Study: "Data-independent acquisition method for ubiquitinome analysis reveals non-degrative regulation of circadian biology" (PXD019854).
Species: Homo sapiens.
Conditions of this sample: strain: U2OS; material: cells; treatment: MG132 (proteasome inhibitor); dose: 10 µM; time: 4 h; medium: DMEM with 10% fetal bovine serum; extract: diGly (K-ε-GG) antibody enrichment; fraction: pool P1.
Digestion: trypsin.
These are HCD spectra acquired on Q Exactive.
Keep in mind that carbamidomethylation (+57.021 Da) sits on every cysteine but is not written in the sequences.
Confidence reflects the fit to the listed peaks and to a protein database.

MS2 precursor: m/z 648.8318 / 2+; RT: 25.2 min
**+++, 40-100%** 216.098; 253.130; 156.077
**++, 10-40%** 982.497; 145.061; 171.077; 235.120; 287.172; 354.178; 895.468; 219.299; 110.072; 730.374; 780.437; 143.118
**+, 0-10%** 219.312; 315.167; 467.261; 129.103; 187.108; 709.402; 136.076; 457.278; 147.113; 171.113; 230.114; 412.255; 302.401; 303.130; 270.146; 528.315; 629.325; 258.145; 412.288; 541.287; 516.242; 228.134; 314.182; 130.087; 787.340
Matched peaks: {"156.077": "y1+ +H", "253.130": "y2+ +P", "354.178": "y3+ +T", "467.261": "y4+ +I", "709.402": "y5+ +K(gg)", "780.437": "y6+ +A", "895.468": "y7+ +D", "982.497": "y8+ +S", "541.287": "y9++ +V", "145.061": "b2+ +SG", "216.098": "b3+ +A", "315.167": "b4+ +V", "235.120": "y2-H2O+", "287.172": "a4+", "143.118": "internal-AV-CO", "171.113": "internal-AV", "187.108": "internal-VS", "228.134": "internal-GAV", "258.145": "internal-AVS", "314.182": "internal-AK(gg)", "457.278": "internal-K(gg)IT", "516.242": "internal-SDAK(gg)", "528.315": "internal-AK(gg)IT", "110.072": "imm. H"}
Leading candidate: SGAVSDAK(gg)ITPH
Conf.: 99%
Chemical formula: C54H89N17O20 | Calculated mass: 1295.6470 Da | Mass error: +1.6 ppm | Share of listed intensity explained: 79% | Backbone bonds with an ion: 10 of 11 | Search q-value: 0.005 | Protein match: Transformation/transcription domain-associated protein (TRRAP, Q9Y4A5) | Residues: 3355-3366 | Cleavage: one end was not made by the enzyme